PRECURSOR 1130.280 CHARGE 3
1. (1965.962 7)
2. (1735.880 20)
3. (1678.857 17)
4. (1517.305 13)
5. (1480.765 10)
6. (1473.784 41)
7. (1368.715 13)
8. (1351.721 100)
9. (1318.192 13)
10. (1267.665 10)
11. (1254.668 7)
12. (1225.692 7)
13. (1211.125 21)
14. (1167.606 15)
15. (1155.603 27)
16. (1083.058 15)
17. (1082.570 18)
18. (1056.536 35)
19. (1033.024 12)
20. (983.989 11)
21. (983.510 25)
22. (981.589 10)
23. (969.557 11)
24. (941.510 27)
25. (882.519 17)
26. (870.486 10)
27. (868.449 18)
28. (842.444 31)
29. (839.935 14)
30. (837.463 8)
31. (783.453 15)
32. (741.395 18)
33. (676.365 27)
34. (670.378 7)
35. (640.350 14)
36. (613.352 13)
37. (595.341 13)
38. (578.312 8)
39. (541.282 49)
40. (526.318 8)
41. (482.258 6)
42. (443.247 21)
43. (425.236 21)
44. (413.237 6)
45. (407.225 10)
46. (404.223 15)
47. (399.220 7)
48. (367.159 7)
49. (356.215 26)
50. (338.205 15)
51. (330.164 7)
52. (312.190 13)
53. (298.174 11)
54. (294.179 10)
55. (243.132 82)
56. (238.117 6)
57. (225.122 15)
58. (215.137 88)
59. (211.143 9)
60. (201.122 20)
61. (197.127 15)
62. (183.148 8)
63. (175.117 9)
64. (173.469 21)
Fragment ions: 175.117 = y1+ +R, 404.223 = y3+ +TQ, 541.282 = y4+ +H, 640.350 = y5+ +V, 741.395 = y6+ +T, 842.444 = y7+ +T, 941.510 = y8+ +V, 1056.536 = y9+ +D, 1155.603 = y10+ +V, 1254.668 = y11+ +V, 1351.721 = y12+ +P, 676.365 = y12++, 1480.765 = y13+ +E, 1678.857 = y15+ +PT, 839.935 = y15++, 1735.880 = y16+ +G, 868.449 = y16++, 1965.962 = y18+ +TE, 1033.024 = y19++ +V, 1167.606 = y22++ +GIV, 1211.125 = y23++ +S, 1267.665 = y24++ +L, 1318.192 = y25++ +T, 1368.715 = y26++ +T, 1473.784 = y28++ +PL, 1517.305 = y29++ +S, 243.132 = b2+ +EI, 356.215 = b3+ +I, 443.247 = b4+ +S, 1225.692 = b12+, 225.122 = b2-H2O+, 338.205 = b3-H2O+, 425.236 = b4-H2O+, 837.463 = b8-H2O+, 215.137 = a2+, 183.148 = internal PL-CO, 197.127 = internal PV, 201.122 = internal IS, 211.143 = internal PL, 294.179 = internal PLT-H2O, 298.174 = internal ISP, 312.190 = internal PLT, 330.164 = internal VTE, 399.220 = internal SPLT, 413.237 = internal PLTT, 526.318 = internal PLTTL, 613.352 = internal PLTTLS
First choice: EIISPLTTLSGIVVTEGPTEPVVDVTTVHTQR (confident)
Modifications: none
Calculated monoisotopic mass: 3387.8137 Da
Taxon: Labeo rohita
Observed mass: 3387.818 Da
Residues whose order the peaks leave open: E1-I2, P5-L6, G11-I12, T15-E16, P18-T19, T30-Q31

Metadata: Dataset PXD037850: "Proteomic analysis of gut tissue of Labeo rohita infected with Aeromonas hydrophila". organism=Labeo rohita. Sample details: material: intestine tissue; treatment: vehicle (PBS injection); time: 48 hours post infection. Digestion: trypsin. Instrument and fragmentation method: Orbitrap Fusion, HCD.